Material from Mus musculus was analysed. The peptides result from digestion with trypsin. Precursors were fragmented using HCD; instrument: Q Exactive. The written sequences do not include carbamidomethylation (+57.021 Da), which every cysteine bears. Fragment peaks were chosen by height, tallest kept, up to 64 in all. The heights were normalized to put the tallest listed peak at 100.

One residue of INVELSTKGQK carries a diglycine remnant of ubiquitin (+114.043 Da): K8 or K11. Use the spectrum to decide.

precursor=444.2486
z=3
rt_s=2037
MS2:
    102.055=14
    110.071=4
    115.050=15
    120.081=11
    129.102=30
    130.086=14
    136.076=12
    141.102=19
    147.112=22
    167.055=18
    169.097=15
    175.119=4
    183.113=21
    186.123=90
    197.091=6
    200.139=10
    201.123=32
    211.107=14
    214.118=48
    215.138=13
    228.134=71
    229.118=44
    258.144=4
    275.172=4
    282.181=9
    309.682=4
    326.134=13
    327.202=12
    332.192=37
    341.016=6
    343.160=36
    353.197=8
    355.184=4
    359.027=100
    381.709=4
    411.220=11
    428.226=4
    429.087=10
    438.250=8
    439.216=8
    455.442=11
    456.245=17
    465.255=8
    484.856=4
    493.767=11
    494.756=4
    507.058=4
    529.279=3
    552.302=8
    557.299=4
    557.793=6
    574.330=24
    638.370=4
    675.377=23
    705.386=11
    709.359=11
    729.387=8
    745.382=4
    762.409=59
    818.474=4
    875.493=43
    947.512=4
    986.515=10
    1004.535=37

The modification must be on K8, not on K11, to fit y1 at 147.112, y2 at 275.172 and y3 at 332.192. The modification is located at K8, i.e. INVELSTK(+114.04)GQK.

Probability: 0.99
Explained peaks: 102.055 imm(E), 129.102 y1-H2O, 130.086 y1-NH3, 147.112 y1, 200.139 a2, 211.107 b2-NH3, 228.134 b2, 258.144 y2-NH3, 275.172 y2, 327.202 b3, 332.192 y3, 343.160 internal NVE, 381.709 y6++, 428.226 internal K(+114.04)GQ, 438.250 y7++, 439.216 b4-NH3, 456.245 b4, 493.767 y8-H2O++, 552.302 y9++, 557.299 y4-NH3, 574.330 y4, 675.377 y5, 745.382 y6-NH3, 762.409 y6, 875.493 y7, 1004.535 y8